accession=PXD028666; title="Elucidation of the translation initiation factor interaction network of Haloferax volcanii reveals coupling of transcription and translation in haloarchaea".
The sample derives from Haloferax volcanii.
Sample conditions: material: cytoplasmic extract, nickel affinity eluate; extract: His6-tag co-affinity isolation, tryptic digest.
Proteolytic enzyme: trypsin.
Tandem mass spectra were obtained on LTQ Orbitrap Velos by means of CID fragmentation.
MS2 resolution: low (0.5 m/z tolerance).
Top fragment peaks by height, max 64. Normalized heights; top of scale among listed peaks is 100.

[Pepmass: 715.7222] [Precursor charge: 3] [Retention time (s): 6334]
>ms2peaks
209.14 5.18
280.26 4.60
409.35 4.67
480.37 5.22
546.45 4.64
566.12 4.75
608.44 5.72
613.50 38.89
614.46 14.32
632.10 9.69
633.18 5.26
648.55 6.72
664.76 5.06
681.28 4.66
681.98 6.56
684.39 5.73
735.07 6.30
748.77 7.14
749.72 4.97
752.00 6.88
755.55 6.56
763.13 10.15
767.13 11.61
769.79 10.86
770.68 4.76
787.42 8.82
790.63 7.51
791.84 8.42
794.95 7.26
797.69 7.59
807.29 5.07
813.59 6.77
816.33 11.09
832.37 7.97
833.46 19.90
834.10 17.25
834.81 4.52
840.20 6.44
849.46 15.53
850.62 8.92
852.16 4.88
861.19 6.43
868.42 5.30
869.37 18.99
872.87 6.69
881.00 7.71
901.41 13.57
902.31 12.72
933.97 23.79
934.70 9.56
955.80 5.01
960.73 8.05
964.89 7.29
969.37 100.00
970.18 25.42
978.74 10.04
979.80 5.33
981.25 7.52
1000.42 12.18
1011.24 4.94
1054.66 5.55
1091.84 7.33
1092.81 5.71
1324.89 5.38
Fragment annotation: 209.14: b2, 280.26: b3, 409.35: b4, 480.37: b5, 546.45: y10^2+, 608.44: b7, 613.50: y6, 614.46: y6 iso1, 755.55: b8, 767.13: b15^2+, 769.79: y14^2+, 833.46: y16^2+, 849.46: y8, 850.62: y8 iso1, 869.37: y17^2+, 933.97: y18^2+, 964.89: b19^2+, 969.37: y19^2+, 978.74: y9, 979.80: y9 iso1, 1000.42: b20^2+, 1054.66: b11, 1091.84: y10, 1092.81: y10 iso1
Ranked matches:
1. AHAEAGAFSLVLEHVPANLAK - 99%
Modified residues: none | Elemental formula: C97H153N27O28 | Monoisotopic mass: 2144.1378 Da | Share of listed intensity explained: 53% | Cleavages seen: 12 of 20 | Protein match: 3-methyl-2-oxobutanoate hydroxymethyltransferase (panB, A0A8T5CJI1)